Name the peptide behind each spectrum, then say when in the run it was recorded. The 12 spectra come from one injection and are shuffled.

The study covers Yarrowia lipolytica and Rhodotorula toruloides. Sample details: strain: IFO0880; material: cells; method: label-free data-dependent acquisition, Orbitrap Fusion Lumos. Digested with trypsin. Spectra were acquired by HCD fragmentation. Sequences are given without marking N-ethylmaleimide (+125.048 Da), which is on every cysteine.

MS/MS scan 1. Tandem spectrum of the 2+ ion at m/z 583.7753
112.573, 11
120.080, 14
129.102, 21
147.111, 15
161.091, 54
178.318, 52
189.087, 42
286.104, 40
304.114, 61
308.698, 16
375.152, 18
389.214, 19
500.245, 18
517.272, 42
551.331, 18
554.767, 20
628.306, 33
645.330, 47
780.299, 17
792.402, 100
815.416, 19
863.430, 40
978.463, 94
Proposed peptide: TSDAFQQQNK (prob. 0.99)
Fragment assignments: imm. F at 120.080, y1-H2O at 129.102, y1 at 147.111, a2 at 161.091, b2 at 189.087, b3-H2O at 286.104, b3 at 304.114, b4 at 375.152, y3 at 389.214, y4-NH3 at 500.245, y4 at 517.272, y5-NH3 at 628.306, y5 at 645.330, y6 at 792.402, y7 at 863.430, y8 at 978.463
tR = 15.8 min

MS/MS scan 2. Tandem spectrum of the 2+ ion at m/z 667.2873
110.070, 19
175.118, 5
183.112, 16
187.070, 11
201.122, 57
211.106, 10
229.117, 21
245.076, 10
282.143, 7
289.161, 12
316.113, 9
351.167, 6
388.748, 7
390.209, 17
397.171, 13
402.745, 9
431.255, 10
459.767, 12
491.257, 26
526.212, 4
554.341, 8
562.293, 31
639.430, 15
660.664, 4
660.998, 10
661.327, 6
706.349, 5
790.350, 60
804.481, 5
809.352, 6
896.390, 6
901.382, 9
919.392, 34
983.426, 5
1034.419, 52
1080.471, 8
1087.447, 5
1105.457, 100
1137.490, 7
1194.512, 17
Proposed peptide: EVADECATTGGR (prob. 0.99)
Fragment assignments: y1 at 175.118, int(AD) at 187.070, a2 at 201.122, b2-H2O at 211.106, b2 at 229.117, int(DE) at 245.076, b3-H2O at 282.143, y3 at 289.161, int(ADE) at 316.113, y4 at 390.209, b4-H2O at 397.171, y5 at 491.257, b5-H2O at 526.212, y6 at 562.293, y7 at 790.350, y8-H2O at 901.382, y8 at 919.392, y9 at 1034.419, y10-H2O at 1087.447, y10 at 1105.457
tR = 30.2 min

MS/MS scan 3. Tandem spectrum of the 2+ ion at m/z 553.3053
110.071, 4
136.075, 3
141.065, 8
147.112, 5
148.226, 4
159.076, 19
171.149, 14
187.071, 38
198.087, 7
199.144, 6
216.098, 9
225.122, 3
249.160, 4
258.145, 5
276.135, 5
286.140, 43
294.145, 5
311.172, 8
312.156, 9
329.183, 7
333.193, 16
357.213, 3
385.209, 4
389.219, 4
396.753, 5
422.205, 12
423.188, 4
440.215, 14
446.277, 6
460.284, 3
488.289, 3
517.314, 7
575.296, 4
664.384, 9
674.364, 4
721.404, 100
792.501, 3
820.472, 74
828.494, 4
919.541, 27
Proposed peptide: GEVVGFALWK (prob. 0.99)
Fragment assignments: y1 at 147.112, a2 at 159.076, int(VV-CO) at 171.149, b2 at 187.071, int(VV) at 199.144, a3 at 258.145, int(GFA) at 276.135, b3 at 286.140, y2 at 333.193, a4 at 357.213, b4 at 385.209, int(GFAL) at 389.219, y3 at 446.277, y4 at 517.314, y5 at 664.384, y6 at 721.404, y7 at 820.472, y8 at 919.541
tR = 75.9 min

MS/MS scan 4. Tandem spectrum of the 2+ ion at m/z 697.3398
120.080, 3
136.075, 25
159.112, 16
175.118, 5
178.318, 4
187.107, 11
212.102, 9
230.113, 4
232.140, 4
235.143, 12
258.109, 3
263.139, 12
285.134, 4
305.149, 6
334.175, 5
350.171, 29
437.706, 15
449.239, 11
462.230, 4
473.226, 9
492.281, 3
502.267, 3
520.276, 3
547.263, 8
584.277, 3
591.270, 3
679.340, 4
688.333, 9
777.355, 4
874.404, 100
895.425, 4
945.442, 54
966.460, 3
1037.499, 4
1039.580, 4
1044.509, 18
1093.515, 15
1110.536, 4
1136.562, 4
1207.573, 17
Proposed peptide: SVYVAPWETEGR (prob. 0.99)
Fragment assignments: imm. Y at 136.075, a2 at 159.112, y1 at 175.118, b2 at 187.107, y2 at 232.140, int(VY-CO) at 235.143, int(VY) at 263.139, int(YVA) at 334.175, b3 at 350.171, y7++ at 437.706, b4 at 449.239, y4 at 462.230, y8++ at 473.226, a5 at 492.281, b5-H2O at 502.267, b5 at 520.276, y5 at 591.270, prec-H2O++ at 688.333, y6 at 777.355, y7 at 874.404, y8 at 945.442, y9 at 1044.509, y10 at 1207.573
tR = 56.6 min

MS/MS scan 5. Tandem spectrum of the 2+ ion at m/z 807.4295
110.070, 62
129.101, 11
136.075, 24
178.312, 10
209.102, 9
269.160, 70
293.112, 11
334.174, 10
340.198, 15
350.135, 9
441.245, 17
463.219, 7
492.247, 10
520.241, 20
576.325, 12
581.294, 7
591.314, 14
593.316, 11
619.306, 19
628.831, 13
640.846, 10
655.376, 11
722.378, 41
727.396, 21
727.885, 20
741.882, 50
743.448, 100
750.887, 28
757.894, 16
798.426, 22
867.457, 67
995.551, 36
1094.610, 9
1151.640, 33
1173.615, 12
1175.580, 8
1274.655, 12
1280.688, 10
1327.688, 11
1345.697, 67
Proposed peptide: VAYEGVKPDTITAHI (prob. 0.99)
Fragment assignments: imm. H at 110.070, imm. Y at 136.075, int(AH) at 209.102, y2 at 269.160, int(YE) at 293.112, b3 at 334.174, y3 at 340.198, int(YEG) at 350.135, y4 at 441.245, b4 at 463.219, a5 at 492.247, b5 at 520.241, y11++ at 576.325, a6 at 591.314, b6 at 619.306, b12-H2O++ at 628.831, y12++ at 640.846, y6 at 655.376, y13++ at 722.378, b14++ at 741.882, y14++ at 757.894, prec-H2O++ at 798.426, y8 at 867.457, y9 at 995.551, y10 at 1094.610, y11 at 1151.640, b11 at 1173.615, b12 at 1274.655, y12 at 1280.688, b13-H2O at 1327.688, b13 at 1345.697
tR = 54.8 min

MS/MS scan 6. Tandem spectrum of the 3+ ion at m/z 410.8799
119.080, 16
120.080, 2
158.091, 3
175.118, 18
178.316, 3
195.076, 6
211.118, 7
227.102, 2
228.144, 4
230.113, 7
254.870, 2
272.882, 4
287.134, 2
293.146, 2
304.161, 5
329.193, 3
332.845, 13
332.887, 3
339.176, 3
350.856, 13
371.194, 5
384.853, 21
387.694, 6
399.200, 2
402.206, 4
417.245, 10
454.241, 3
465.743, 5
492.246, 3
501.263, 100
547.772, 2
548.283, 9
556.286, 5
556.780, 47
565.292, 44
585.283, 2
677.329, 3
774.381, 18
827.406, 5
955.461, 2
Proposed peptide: TQARPEMLER (prob. 0.99)
Fragment assignments: y1-NH3 at 158.091, y1 at 175.118, int(PE) at 227.102, int(AR) at 228.144, b2 at 230.113, y2-NH3 at 287.134, y2 at 304.161, y6++ at 387.694, y3 at 417.245, int(ARPE) at 454.241, y7++ at 465.743, y8++ at 501.263, y4 at 548.283, y9-H2O++ at 556.286, y9-NH3++ at 556.780, y9++ at 565.292, y5 at 677.329, y6 at 774.381
tR = 25.3 min

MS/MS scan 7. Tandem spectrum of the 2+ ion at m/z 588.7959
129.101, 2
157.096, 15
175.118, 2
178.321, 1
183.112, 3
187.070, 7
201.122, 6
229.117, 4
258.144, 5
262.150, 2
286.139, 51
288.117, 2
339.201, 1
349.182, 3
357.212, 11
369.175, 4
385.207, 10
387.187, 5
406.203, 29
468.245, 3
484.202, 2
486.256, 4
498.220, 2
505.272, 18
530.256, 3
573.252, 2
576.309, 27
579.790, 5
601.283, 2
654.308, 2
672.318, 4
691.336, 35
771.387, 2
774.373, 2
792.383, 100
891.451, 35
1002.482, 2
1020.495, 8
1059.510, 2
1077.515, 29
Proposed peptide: VGEVTDAVGSSR (prob. 0.99)
Fragment assignments: a2 at 129.101, b2 at 157.096, y1 at 175.118, int(VT-H2O) at 183.112, int(GE) at 187.070, int(VT) at 201.122, int(EV) at 229.117, a3 at 258.144, y2 at 262.150, b3 at 286.139, int(TDA) at 288.117, y3 at 349.182, a4 at 357.212, b4 at 385.207, int(GEVT) at 387.187, y4 at 406.203, b5-H2O at 468.245, b5 at 486.256, y5 at 505.272, y11-H2O++ at 530.256, y6 at 576.309, prec-H2O++ at 579.790, b6 at 601.283, b7-H2O at 654.308, b7 at 672.318, y7 at 691.336, b8 at 771.387, y8-H2O at 774.373, y8 at 792.383, y9 at 891.451, y10 at 1020.495, y11-H2O at 1059.510, y11 at 1077.515
tR = 28.0 min

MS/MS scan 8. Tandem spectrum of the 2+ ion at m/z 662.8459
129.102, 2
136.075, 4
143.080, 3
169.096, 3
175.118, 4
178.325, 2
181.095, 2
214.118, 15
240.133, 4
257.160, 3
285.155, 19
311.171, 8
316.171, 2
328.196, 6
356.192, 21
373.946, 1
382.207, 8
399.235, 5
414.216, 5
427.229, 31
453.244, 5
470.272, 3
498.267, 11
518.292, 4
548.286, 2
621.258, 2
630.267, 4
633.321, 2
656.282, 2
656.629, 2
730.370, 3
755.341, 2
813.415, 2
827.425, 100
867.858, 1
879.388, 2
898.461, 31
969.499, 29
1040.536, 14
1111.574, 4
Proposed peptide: AAAAAAAPPDLETR (prob. 0.99)
Fragment assignments: b2 at 143.080, int(AP) at 169.096, y1 at 175.118, b3 at 214.118, int(AAP) at 240.133, a4 at 257.160, b4 at 285.155, int(AAAP) at 311.171, a5 at 328.196, b5 at 356.192, a6 at 399.235, y7++ at 414.216, b6 at 427.229, a7 at 470.272, b7 at 498.267, y4 at 518.292, y5 at 633.321, y6 at 730.370, y7 at 827.425, y8 at 898.461, y9 at 969.499, y10 at 1040.536, y11 at 1111.574
tR = 37.4 min

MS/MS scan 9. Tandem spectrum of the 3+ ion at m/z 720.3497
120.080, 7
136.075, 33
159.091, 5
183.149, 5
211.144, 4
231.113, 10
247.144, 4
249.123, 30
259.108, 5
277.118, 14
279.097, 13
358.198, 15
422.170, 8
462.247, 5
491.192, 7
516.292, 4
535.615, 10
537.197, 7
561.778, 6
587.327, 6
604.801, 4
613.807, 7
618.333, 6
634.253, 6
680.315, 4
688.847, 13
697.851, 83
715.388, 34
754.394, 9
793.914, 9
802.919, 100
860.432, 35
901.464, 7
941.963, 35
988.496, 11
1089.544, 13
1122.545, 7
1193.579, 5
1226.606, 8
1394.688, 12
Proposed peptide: EFYDPLPAHTSWPGVTWR (prob. 0.99)
Fragment assignments: imm. F at 120.080, imm. Y at 136.075, imm. W at 159.091, int(PL-CO) at 183.149, int(PL) at 211.144, a2 at 249.123, b2-H2O at 259.108, b2 at 277.118, int(YD) at 279.097, y6++ at 358.198, b3-H2O at 422.170, y3 at 462.247, int(PLPAH) at 516.292, b4-H2O at 537.197, y10-H2O++ at 604.801, y10++ at 613.807, y5 at 618.333, b5-H2O at 634.253, int(PAHTSW) at 680.315, y12-H2O++ at 688.847, y12++ at 697.851, y6 at 715.388, y13++ at 754.394, y14-H2O++ at 793.914, y14++ at 802.919, y15++ at 860.432, y7 at 901.464, y16++ at 941.963, y8 at 988.496, y9 at 1089.544, y10 at 1226.606, y12 at 1394.688
tR = 80.2 min

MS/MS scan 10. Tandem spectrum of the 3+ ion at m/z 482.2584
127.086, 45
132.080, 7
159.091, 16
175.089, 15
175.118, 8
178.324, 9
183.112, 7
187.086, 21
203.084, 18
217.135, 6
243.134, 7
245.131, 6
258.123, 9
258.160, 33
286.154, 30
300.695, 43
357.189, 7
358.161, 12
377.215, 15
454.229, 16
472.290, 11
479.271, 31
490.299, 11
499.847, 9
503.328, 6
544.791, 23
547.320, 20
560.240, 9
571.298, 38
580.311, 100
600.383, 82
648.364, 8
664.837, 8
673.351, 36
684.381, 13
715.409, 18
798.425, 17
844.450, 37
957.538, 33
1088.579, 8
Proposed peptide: VWAMLEDPSLRK (prob. 0.99)
Fragment assignments: imm. W at 159.091, int(AM-CO) at 175.089, int(AM) at 203.084, int(ML-CO) at 217.135, int(LE) at 243.134, int(ML) at 245.131, int(WA) at 258.123, a2 at 258.160, b2 at 286.154, y5++ at 300.695, b3 at 357.189, int(LED) at 358.161, y8++ at 479.271, y4 at 503.328, y9++ at 544.791, y10++ at 580.311, y5 at 600.383, y11-NH3++ at 664.837, y11++ at 673.351, y6 at 715.409, y7 at 844.450, y8 at 957.538, y9 at 1088.579
tR = 60.1 min

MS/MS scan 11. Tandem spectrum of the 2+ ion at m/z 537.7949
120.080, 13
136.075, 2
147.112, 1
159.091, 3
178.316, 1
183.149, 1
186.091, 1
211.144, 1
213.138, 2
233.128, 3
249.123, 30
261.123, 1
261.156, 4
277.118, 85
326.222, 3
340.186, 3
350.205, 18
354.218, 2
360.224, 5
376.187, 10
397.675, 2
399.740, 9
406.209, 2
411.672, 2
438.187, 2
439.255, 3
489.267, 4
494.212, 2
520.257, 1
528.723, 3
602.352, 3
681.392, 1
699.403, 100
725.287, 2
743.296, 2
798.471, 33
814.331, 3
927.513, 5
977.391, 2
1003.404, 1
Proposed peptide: FEVPIEVGGK (prob. 0.99)
Fragment assignments: imm. F at 120.080, y1 at 147.112, int(PI-CO) at 183.149, int(PI) at 211.144, a2 at 249.123, y3 at 261.156, b2 at 277.118, int(PIE) at 340.186, y7++ at 350.205, y4 at 360.224, b3 at 376.187, y8++ at 399.740, int(EVPI) at 439.255, y5 at 489.267, y6 at 602.352, y7-H2O at 681.392, y7 at 699.403, y8 at 798.471, y9 at 927.513
tR = 62.1 min

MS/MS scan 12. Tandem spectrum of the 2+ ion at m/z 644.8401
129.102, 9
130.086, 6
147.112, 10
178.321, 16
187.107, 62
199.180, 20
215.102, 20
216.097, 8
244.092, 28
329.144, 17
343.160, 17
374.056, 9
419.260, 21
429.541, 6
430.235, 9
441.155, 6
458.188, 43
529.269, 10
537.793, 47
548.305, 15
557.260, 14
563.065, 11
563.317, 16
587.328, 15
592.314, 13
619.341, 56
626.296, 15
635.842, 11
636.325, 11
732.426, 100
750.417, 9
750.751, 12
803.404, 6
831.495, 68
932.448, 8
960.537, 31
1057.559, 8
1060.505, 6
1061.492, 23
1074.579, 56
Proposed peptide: DVNEVIAEGSKK (prob. 0.99)
Fragment assignments: y1-H2O at 129.102, y1-NH3 at 130.086, y1 at 147.112, a2 at 187.107, b2 at 215.102, int(NE-CO) at 216.097, int(NE) at 244.092, b3 at 329.144, int(VNE) at 343.160, y4 at 419.260, b4 at 458.188, y10++ at 537.793, y5 at 548.305, b5 at 557.260, y11++ at 587.328, y6 at 619.341, prec-H2O++ at 635.842, prec-NH3++ at 636.325, y7 at 732.426, y8 at 831.495, y9 at 960.537, y10-NH3 at 1057.559, y10 at 1074.579
tR = 32.1 min